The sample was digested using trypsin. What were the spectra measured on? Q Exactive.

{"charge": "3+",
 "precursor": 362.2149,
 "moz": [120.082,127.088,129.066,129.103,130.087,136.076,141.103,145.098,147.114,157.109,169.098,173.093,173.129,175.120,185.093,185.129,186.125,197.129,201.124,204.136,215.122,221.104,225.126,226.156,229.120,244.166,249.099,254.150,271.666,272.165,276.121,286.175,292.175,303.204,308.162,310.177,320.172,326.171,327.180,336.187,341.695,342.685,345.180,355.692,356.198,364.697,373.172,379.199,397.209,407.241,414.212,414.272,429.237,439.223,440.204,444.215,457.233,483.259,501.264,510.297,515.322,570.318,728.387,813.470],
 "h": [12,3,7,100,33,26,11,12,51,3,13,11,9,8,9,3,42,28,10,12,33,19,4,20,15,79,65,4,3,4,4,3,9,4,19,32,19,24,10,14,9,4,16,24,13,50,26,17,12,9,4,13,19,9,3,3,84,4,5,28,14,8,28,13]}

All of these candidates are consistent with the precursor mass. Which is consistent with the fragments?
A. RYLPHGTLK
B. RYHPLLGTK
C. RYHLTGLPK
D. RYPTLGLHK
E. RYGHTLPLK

C - RYHLTGLPK.

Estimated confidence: confident
Peak labels: 129.103 y1-H2O, 457.233 b3, 244.166 y2, 147.114 y1, 364.697 b6^2, 130.087 y1-NH3, 728.387 b6, 136.076 immonium Y, 355.692 b6-H2O^2, 226.156 y2-H2O, 429.237 a3, 320.172 b2, 229.120 b3^2, 336.187 b5^2, 515.322 y5, 414.272 y4, 327.180 b5-H2O^2, 292.175 a2, 439.223 b3-H2O, 570.318 b4, 414.212 internal YHL, 440.204 b3-NH3